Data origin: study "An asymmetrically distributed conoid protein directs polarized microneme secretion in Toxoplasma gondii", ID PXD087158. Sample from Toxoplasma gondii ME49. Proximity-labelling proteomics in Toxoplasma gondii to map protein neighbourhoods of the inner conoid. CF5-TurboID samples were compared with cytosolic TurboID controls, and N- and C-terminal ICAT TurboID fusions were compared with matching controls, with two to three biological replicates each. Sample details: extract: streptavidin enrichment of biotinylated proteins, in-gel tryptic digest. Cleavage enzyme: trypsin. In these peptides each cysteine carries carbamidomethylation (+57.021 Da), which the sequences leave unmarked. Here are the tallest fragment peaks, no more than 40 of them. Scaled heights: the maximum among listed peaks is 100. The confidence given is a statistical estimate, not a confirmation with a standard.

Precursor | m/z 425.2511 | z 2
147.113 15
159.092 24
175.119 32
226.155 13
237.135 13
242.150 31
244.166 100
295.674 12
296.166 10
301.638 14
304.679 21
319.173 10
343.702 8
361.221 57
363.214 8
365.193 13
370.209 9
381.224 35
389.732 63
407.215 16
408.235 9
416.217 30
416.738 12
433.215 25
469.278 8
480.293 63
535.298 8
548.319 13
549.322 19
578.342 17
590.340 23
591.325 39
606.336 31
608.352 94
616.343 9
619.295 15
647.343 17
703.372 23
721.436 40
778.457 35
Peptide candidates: {"AGLQVHPK": "very high, 99%"}
Mods: none
Chemical formula: C38H64N12O10
Precursor mass error: +1.0 ppm
Intensity explained: 70%
Backbone bonds with an ion: 7 of 7
Species: Toxoplasma gondii
What each peak is:
m/z 147.113: y1+
m/z 226.155: y2-H2O+
m/z 237.135: int. VH
m/z 242.150: b3+
m/z 244.166: y2+
m/z 296.166: y5-NH3++
m/z 304.679: y5++
m/z 361.221: y6++
m/z 363.214: y3-H2O+
m/z 365.193: int. QVH
m/z 370.209: b4+
m/z 381.224: y3+
m/z 389.732: y7++
m/z 416.738: precursor-NH3++
m/z 469.278: b5+
m/z 480.293: y4+
m/z 578.342: a6+
m/z 591.325: y5-NH3+
m/z 606.336: b6+
m/z 608.352: y5+
m/z 721.436: y6+
m/z 778.457: y7+